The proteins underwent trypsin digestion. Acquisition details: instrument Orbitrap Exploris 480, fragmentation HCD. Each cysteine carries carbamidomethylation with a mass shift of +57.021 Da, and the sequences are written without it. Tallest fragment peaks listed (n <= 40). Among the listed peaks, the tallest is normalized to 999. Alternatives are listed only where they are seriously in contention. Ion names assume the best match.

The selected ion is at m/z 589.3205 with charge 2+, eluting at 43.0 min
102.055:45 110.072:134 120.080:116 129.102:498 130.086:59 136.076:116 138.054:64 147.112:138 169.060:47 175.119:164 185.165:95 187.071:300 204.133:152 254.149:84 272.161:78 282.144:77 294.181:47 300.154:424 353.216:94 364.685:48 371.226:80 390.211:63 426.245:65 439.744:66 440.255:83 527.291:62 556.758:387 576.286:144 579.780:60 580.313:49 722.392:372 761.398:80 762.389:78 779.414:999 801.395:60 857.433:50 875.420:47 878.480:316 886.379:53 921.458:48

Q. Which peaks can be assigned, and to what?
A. y8 = 779.414 | y1-H2O = 129.102 | b3 = 300.154 | y7 = 722.392 | y9 = 878.480 | b2 = 187.071 | y2 = 204.133 | PANHVG internal = 576.286 | y1 = 147.112 | imm. H = 110.072 | VGP internal = 254.149 | y8-NH3 = 762.389 | a3 = 272.161 | b3-H2O = 282.144 | y9 2+ = 439.744 | y8 2+ = 390.211 | y1-NH3 = 130.086 | parent-H2O 2+ = 580.313 | b2-H2O = 169.060 | a1 = 102.055

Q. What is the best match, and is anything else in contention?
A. EGLVGPANHVGK
Certainty: 99%

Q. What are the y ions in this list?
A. y1, y2, y7, y8 and y9.

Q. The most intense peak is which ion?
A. That peak, m/z 779.414, is y8: the last 8 residues (GPANHVGK), charge 1+.